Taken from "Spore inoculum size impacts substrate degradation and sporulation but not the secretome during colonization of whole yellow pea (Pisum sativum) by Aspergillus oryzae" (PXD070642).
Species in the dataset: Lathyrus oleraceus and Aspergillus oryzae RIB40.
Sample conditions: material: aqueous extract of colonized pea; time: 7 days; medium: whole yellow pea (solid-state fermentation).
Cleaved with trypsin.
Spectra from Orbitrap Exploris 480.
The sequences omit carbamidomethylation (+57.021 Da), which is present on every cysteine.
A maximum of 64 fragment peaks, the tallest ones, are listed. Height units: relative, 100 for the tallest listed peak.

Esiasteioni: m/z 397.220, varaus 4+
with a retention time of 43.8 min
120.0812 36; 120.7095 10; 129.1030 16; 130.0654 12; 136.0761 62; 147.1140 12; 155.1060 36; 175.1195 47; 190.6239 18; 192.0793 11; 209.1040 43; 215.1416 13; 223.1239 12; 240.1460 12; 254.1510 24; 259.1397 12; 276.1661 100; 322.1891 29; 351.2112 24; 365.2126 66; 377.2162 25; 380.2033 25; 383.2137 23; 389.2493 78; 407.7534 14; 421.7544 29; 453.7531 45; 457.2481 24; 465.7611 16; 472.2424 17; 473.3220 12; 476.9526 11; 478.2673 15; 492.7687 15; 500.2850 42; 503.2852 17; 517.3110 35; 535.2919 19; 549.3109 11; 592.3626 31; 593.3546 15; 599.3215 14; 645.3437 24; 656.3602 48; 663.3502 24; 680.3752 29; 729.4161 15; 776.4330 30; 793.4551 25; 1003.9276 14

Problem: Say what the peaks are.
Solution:
immonium Y 136.0761
y1 175.1195
AH internal 209.1040
LT internal 215.1416
b2-CH4SO 240.1460
y2-NH3 259.1397
y2 276.1661
LAH internal 322.1891
y3 389.2493
b8^2+ 453.7531
y7-NH3^2+ 457.2481
y7^2+ 465.7611
b4 472.2424
y8-NH3^2+ 492.7687
y4-NH3 500.2850
y4 517.3110
b9^2+ 535.2919
y9-NH3^2+ 549.3109
b6-CH4SO 592.3626
b10^2+ 599.3215
b6 656.3602
y5-NH3 663.3502
y5 680.3752
b7-CH4SO 729.4161
y6-NH3 776.4330
y6 793.4551

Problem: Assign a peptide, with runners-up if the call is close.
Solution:
1. M[+15.9949]RPALAHLYQLTR 99%